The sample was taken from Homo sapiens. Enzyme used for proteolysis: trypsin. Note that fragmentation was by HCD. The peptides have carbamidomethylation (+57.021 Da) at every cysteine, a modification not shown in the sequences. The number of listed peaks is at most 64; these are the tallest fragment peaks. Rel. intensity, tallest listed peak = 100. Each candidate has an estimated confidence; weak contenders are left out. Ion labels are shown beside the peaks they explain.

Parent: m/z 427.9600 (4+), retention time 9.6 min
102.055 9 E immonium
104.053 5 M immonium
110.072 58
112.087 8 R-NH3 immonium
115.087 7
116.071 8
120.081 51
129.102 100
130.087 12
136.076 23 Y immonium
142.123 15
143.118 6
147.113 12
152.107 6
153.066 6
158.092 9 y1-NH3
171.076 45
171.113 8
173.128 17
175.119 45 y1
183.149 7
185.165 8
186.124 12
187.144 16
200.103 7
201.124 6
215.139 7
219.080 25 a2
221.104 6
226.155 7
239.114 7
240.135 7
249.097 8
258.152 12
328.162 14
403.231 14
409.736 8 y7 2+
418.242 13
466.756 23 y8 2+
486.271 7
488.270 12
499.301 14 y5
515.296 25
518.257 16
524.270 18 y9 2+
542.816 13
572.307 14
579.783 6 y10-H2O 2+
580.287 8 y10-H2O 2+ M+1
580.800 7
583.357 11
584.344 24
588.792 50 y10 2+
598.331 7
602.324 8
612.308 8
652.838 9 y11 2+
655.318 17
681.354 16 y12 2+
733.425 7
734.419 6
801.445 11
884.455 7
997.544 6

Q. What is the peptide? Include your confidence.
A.
  DMTGKEDNYRGPAVR: 90%
Likely co-fragmented peptide: LTPTHYLTKHDVER, 4+, precursor 428.23. Ions: b2 215.139, y3 403.231, y4 518.257, y5 655.318, y7 884.455, y8 997.544